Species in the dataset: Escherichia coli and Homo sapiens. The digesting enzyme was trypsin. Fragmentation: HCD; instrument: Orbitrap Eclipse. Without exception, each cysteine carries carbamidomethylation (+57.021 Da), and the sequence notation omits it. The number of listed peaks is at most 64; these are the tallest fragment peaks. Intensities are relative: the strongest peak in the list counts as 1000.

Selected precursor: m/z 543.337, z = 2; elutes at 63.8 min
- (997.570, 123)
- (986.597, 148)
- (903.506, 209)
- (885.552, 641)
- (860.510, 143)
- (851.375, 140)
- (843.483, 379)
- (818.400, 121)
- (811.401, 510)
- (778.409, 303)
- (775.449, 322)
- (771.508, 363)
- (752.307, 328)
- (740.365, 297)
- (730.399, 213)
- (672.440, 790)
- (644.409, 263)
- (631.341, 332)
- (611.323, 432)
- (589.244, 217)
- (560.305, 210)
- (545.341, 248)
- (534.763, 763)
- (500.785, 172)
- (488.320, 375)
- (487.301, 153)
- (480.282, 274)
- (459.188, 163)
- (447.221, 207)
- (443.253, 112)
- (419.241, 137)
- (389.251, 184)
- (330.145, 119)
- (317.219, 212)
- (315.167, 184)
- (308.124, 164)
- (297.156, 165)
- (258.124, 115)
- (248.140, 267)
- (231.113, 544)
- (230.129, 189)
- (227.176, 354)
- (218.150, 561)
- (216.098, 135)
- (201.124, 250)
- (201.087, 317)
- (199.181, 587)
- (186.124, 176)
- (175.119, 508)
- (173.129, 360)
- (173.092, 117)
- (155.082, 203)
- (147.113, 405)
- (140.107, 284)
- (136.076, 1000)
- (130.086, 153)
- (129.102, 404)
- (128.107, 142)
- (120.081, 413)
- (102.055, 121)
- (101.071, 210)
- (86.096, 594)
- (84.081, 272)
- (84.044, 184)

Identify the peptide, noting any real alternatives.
{"VTNVK[Propionyl]VTLR": "highly likely, 90%"}

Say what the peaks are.
imm L/I at 86.096 | a(2) at 173.129 | y(1) at 175.119 | b(2) at 201.124 | b(3)-H2O at 297.156 | b(3) at 315.167 | y(3) at 389.251 | y(4) at 488.320 | y(5) at 672.440 | y(6) at 771.508 | y(7) at 885.552 | y(8) at 986.597

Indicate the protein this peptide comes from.
Heat shock protein 75 kDa, mitochondrial (TRAP1, Q12931, Homo sapiens), residues 594 to 602.

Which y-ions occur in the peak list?
y1, y3, y4, y5, y6, y7 and y8.